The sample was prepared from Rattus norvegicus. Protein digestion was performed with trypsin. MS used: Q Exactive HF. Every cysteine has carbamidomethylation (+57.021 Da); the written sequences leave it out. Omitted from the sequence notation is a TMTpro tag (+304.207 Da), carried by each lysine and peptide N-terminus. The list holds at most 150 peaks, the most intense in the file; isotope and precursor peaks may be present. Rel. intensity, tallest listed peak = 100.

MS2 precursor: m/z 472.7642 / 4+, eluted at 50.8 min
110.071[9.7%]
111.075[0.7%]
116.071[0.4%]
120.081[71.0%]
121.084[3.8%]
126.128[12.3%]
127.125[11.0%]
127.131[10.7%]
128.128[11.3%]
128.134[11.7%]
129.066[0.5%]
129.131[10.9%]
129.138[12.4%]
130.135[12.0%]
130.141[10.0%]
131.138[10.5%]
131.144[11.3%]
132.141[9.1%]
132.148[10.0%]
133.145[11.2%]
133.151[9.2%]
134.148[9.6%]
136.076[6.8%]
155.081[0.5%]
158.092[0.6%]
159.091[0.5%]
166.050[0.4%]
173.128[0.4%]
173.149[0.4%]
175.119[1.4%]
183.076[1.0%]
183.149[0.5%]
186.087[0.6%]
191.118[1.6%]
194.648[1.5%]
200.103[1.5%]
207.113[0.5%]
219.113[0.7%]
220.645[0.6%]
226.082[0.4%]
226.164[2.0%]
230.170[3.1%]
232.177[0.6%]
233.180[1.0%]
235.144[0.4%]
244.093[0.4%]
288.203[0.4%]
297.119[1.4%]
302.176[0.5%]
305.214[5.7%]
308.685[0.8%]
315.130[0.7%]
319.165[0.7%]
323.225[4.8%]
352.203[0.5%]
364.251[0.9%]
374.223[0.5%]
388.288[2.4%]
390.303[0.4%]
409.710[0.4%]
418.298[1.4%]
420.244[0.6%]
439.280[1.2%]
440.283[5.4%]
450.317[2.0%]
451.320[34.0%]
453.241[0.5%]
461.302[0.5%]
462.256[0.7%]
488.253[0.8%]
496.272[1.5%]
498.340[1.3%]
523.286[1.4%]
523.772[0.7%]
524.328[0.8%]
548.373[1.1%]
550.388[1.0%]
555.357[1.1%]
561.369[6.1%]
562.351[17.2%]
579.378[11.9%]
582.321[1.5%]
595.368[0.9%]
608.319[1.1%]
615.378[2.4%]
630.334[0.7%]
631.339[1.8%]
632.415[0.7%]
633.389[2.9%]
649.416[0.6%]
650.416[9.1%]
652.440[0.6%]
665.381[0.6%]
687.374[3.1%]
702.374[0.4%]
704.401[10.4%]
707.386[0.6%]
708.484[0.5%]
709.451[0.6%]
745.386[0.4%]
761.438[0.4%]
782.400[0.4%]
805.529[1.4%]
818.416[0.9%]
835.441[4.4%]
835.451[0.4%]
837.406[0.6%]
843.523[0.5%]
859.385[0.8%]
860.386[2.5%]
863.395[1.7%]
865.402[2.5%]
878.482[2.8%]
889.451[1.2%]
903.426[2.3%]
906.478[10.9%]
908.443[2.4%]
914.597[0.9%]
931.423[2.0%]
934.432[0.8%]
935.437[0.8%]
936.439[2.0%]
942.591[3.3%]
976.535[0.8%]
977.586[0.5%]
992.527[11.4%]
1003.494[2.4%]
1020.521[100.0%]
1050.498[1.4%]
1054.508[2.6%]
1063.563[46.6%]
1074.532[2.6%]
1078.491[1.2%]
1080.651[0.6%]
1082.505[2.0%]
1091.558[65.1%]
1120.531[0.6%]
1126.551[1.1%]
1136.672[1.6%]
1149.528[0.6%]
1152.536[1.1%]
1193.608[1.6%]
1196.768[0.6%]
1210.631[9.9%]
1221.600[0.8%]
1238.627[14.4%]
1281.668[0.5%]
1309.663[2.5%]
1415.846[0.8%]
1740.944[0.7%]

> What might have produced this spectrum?
RQDMANAFAQK
P(correct): 99%

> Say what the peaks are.
120.08  Imm-F
121.08  Imm-F isotope
126.13  reporter ion
127.13  reporter ion
127.13  reporter ion
128.13  reporter ion
128.13  reporter ion
129.13  reporter ion
129.14  reporter ion
130.14  reporter ion
130.14  reporter ion
131.14  reporter ion
131.14  reporter ion
132.14  reporter ion
132.15  reporter ion
133.15  reporter ion
133.15  reporter ion
134.15  reporter ion
158.09  internal AN-CO
186.09  internal AN
191.12  internal AF-CO
200.10  internal AQ
219.11  internal AF
226.16  y(1) 2+
244.09  internal QD
305.21  cleaved tag
409.71  b(4)-NH3 2+
451.32  y(1)
561.37  y(2)-H2O
562.35  y(2)-NH3
579.38  y(2)
633.39  y(3)-NH3
650.42  y(3)
687.37  b(3)-NH3
704.40  b(3)
818.42  b(4)-NH3
835.44  b(4)
878.48  a(5)
889.45  b(5)-NH3
906.48  b(5)
992.53  a(6)
1003.49  b(6)-NH3
1020.52  b(6)
1063.56  a(7)
1074.53  b(7)-NH3
1091.56  b(7)
1210.63  a(8)
1221.60  b(8)-NH3
1238.63  b(8)
1281.67  y(9)-H2O
1309.66  b(9)

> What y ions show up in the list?
y1, y2 and y3.

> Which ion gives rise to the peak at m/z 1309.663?
Identity of m/z 1309.663: b(9) - the first 9 residues (RQDMANAFA), charge 1+.

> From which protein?
Engulfment and cell motility 2 (Elmo2, A0A8I6G6K9), residues 265 to 275.